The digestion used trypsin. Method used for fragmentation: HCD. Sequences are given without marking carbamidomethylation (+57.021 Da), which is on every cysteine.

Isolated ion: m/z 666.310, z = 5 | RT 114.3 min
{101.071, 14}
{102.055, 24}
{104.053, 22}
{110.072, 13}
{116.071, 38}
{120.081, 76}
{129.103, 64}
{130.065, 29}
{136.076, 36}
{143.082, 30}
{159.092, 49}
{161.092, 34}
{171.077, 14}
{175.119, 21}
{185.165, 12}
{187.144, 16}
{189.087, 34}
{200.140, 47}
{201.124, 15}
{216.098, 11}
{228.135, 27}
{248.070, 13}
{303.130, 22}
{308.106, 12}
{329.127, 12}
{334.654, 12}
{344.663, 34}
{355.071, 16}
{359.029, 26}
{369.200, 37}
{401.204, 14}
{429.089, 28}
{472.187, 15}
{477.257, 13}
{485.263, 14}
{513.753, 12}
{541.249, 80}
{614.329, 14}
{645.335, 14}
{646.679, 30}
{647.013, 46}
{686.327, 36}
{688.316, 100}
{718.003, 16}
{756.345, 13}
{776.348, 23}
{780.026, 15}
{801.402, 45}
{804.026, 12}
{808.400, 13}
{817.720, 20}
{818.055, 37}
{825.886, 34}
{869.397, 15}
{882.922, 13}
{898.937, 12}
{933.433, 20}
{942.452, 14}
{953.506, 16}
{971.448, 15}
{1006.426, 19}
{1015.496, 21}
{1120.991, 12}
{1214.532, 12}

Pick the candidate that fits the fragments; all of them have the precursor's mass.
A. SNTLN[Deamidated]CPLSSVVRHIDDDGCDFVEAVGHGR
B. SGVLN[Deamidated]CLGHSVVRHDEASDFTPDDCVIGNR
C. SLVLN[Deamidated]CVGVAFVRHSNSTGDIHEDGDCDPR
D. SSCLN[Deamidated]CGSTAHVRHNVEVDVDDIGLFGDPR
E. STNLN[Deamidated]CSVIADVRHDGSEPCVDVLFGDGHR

STNLN[Deamidated]CSVIADVRHDGSEPCVDVLFGDGHR, listed as E.

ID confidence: 0.85
Runners-up: STNLNCSVIADVRHDGSEPCVDVLFGDGHR via the M+1 peak, 0.05; STN[Deamidated]LNCSVIADVRHDGSEPCVDVLFGDGHR, 0.05
Annotated peaks, assuming the first:
Imm-E	102.055
Imm-H	110.072
Imm-F	120.081
a2+	161.092
b2-H2O+	171.077
y1+	175.119
b2+	189.087
internal NL-CO	200.140
internal TN	216.098
internal NL	228.135
internal CS	248.070
b3+	303.130
y6++	344.663
y3+	369.200
y7++	401.204
internal PCVD	472.187
y5+	541.249
y12++	686.327
y6+	688.316
y19+++	718.003
y20+++	756.345
y21+++	780.026
y7+	801.402
y22+++	817.720
y22+++ iso1	818.055
y26+++	971.448
y9+	1015.496
b22++	1214.532